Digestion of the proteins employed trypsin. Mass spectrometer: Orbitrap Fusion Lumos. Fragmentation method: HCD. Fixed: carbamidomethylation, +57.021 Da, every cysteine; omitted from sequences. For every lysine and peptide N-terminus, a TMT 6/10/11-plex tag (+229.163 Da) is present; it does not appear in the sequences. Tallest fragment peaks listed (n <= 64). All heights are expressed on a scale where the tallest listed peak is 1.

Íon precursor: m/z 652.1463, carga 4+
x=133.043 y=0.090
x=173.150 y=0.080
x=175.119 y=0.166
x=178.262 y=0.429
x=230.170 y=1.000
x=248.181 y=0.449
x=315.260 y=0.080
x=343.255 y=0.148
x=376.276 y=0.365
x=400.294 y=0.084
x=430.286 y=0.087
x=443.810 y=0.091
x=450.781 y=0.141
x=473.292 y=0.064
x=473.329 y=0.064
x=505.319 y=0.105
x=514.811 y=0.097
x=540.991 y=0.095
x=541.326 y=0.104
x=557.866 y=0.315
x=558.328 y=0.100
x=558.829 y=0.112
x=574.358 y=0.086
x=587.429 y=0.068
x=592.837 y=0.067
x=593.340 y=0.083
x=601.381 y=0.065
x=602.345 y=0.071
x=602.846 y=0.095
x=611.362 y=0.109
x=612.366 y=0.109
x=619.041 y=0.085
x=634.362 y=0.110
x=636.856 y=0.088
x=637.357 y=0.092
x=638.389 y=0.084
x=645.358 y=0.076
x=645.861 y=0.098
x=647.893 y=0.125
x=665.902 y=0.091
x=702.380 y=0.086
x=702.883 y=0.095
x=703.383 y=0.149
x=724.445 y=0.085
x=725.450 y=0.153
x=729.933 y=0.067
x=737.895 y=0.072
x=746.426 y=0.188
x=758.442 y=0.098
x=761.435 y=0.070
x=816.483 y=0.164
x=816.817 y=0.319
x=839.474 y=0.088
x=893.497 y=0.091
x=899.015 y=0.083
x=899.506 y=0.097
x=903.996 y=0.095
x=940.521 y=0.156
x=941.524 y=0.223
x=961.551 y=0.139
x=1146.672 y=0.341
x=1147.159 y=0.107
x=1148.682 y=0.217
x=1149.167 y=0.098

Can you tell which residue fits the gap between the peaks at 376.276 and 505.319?
It works out to 129.043, which fits glutamate (E) (residue mass 129.043).

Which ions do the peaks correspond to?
{"230.170": "tag ion", "376.276": "y1", "557.866": "b6++", "746.426": "y9++", "343.255": "b1", "647.893": "parent-NH3++++", "634.362": "y3", "505.319": "y2", "758.442": "b10++", "903.996": "y12++", "665.902": "b8++", "443.810": "b4++", "574.358": "y6++", "638.389": "y7++", "400.294": "b3++", "315.260": "a1", "729.933": "b9++", "601.381": "b7++"}

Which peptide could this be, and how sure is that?
  LKVSLDSEQGVKEEK, high, 99%
Another precursor seems to contribute: KPTDGASSSNCVTDISHLVR (4+), giving y1 175.119, y5 611.362, y6 724.445, y7 839.474, y8 940.521